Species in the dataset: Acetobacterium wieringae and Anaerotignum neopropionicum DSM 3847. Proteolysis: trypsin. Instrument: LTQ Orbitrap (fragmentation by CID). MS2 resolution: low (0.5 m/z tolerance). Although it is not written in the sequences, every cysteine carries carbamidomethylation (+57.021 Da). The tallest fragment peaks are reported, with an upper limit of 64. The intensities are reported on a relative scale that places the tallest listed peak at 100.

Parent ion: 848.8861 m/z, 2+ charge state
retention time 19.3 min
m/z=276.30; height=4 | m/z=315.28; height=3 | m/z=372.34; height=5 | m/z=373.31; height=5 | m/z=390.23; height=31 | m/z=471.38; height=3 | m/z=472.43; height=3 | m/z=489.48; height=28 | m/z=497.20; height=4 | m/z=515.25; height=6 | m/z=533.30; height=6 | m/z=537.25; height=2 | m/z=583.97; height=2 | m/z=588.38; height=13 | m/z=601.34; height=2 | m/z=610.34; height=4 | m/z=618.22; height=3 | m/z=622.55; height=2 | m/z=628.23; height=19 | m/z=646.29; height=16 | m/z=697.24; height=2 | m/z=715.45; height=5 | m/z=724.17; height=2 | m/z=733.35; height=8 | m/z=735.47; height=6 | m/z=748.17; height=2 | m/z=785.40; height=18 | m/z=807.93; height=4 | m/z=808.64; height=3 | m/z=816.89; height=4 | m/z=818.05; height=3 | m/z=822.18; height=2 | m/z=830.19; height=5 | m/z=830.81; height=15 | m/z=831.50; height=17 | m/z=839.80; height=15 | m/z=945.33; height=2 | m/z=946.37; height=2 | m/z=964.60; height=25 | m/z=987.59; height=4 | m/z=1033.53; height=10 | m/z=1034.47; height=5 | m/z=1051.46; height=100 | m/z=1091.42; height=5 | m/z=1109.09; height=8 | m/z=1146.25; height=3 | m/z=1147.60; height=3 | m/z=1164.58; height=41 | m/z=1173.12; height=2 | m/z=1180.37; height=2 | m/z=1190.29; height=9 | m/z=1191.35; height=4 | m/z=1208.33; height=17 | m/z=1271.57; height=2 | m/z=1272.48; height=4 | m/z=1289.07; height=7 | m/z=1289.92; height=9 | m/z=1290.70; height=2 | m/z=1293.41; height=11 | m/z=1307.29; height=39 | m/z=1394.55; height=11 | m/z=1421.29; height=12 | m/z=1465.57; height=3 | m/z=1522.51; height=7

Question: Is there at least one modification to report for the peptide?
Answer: Yes, report oxidation on M10.

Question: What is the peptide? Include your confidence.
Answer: ACATEISDNM[Oxidation]VVNTR (very strong)

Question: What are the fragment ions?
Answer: 276.30: y2, 390.23: y3, 471.38: y4-H2O, 489.48: y4, 515.25: b5-H2O, 533.30: b5, 588.38: y5, 618.22: a6, 628.23: b6-H2O, 646.29: b6, 715.45: b7-H2O, 733.35: b7, 735.47: y6, 830.19: b8-H2O, 831.50: y7-H2O, 839.80: p-H2O 2+, 945.33: b9-NH3, 964.60: y8, 1033.53: y9-H2O, 1051.46: y9, 1091.42: b10-H2O, 1147.60: y10-NH3, 1164.58: y10, 1190.29: b11-H2O, 1208.33: b11, 1293.41: y11, 1307.29: b12, 1394.55: y12, 1465.57: y13, 1522.51: b14